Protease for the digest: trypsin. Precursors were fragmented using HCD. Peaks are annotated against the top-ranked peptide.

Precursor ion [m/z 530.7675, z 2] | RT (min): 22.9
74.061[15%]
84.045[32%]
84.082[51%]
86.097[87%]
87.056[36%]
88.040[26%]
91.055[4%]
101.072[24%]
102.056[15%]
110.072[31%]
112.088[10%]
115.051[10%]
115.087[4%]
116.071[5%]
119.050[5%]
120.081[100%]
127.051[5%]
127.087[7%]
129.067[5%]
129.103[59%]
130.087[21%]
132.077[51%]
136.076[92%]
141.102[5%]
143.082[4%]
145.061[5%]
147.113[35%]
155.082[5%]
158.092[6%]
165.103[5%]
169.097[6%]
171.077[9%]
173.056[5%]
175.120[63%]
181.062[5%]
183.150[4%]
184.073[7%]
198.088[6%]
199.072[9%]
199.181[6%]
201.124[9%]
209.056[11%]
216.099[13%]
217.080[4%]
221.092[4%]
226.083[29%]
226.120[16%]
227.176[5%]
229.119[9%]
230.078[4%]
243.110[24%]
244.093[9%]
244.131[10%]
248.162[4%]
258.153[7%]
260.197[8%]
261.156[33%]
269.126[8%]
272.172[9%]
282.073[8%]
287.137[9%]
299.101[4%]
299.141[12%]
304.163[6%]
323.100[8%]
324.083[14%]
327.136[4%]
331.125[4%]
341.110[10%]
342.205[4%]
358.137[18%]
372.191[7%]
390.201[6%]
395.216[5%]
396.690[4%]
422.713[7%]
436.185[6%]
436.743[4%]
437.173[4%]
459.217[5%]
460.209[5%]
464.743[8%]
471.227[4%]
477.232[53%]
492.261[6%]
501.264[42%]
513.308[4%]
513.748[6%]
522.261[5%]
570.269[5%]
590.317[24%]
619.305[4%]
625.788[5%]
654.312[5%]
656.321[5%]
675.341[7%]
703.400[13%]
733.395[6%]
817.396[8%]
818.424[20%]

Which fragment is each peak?
imm. E-H2O at 84.045; imm. K-NH3 at 84.082; imm. L/I at 86.097; a(1) at 87.056; imm. D at 88.040; imm. Q at 101.072; imm. E at 102.056; y(1)-H2O at 129.103; y(1)-NH3 at 130.087; y(1) at 147.113; b(2)-NH3 at 226.083; b(2) at 243.110; y(2)-NH3 at 244.131; y(2) at 261.156; internal SEN at 331.125; b(3)-NH3 at 341.110; internal DLI at 342.205; b(3) at 358.137; y(3)-H2O at 372.191; y(3) at 390.201; y(4)-H2O at 459.217; y(4)-NH3 at 460.209; y(8)-H2O++ at 464.743; b(4) at 471.227; y(4) at 477.232; parent-NH3++ at 522.261; y(5) at 590.317; b(6)-NH3 at 654.312; y(6) at 703.400; y(7) at 818.424

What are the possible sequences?
* NQDLISENK (99%)

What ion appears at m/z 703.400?
m/z 703.400, ion y(6), the last 6 residues (LISENK), charge 1+.

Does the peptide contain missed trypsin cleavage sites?
None present.